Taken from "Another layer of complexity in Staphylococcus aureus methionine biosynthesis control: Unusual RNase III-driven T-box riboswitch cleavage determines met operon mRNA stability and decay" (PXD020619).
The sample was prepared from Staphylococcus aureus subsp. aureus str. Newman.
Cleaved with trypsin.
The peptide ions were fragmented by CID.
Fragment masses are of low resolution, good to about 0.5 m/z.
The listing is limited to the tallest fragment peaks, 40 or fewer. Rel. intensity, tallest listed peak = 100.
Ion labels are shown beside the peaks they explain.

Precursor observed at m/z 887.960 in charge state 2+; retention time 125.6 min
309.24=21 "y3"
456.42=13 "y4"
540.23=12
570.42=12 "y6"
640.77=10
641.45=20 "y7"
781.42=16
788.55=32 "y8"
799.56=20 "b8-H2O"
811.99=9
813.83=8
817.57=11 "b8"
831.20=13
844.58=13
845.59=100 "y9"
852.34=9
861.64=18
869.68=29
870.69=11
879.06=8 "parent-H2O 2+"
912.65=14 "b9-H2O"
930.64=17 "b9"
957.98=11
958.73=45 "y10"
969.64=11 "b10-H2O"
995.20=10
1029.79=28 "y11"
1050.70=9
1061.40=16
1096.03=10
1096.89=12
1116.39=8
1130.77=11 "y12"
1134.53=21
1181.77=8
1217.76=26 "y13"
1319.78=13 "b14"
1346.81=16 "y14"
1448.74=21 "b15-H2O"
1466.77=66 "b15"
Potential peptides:
1. TLDVESTALGFAGGFPGK[Label:13C(6)15N(2)]	99%
PTMs: a heavy SILAC label on K18 | Theoretical neutral mass: 1773.9029 Da | Share of listed intensity explained: 67% | Cleavages seen: 11 of 17 | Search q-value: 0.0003 | Species: Staphylococcus aureus | Neutral mass: 1773.905 Da